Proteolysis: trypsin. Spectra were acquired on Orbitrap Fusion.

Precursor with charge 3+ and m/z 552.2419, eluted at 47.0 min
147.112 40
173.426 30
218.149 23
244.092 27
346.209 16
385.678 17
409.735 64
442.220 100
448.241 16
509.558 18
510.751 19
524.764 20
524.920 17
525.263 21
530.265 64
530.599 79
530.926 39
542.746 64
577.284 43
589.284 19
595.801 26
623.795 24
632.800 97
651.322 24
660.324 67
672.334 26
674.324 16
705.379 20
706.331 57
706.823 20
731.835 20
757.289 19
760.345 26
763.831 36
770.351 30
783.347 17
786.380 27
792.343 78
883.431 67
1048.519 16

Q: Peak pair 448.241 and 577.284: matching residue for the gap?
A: The observed gap, 129.043, agrees with the residue mass of glutamate (E), 129.043.

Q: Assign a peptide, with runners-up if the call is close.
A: AGDM[Oxidation]SEDDLKEATEK (prob. 99%)

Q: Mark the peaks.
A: 147.112 = y1, 244.092 = b3, 409.735 = y7++, 448.241 = y4, 509.558 = y13+++, 524.764 = y9++, 525.263 = y9++ isotope, 577.284 = y5, 589.284 = y10++, 623.795 = y11-H2O++, 632.800 = y11++, 705.379 = y6, 731.835 = y13-CH4SO++, 760.345 = y14-CH4SO++, 763.831 = y13++, 792.343 = y14++, 1048.519 = y9